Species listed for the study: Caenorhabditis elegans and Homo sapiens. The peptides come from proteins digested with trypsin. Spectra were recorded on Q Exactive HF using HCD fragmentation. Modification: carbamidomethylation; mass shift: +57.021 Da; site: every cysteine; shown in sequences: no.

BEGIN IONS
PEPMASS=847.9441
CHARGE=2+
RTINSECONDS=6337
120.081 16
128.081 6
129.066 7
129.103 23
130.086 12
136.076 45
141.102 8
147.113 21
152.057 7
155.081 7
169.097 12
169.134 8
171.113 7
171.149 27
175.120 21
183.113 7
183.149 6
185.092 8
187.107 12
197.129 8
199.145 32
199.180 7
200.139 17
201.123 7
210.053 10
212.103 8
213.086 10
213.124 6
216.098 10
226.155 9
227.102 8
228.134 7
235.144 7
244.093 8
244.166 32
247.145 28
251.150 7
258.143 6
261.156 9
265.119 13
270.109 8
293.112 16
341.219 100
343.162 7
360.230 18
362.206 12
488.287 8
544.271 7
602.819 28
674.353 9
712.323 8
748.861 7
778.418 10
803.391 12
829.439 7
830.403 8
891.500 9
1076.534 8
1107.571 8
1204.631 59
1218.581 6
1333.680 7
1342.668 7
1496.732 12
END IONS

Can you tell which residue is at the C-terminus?
Lysine (K)

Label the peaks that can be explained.
147.11	y1 +K
778.42	y6
891.50	y7 +L
1107.57	y9 +SE
1204.63	y10 +P
602.82	y10^2
1333.68	y11 +E
1496.73	y12 +Y
748.86	y12^2
199.15	b2 +VV
362.21	b3 +Y
129.10	y1-H2O
130.09	y1-NH3
171.15	a2
120.08	imm F
136.08	imm Y

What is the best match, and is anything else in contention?
VVYEPSELAQEFRK
Reliability: firm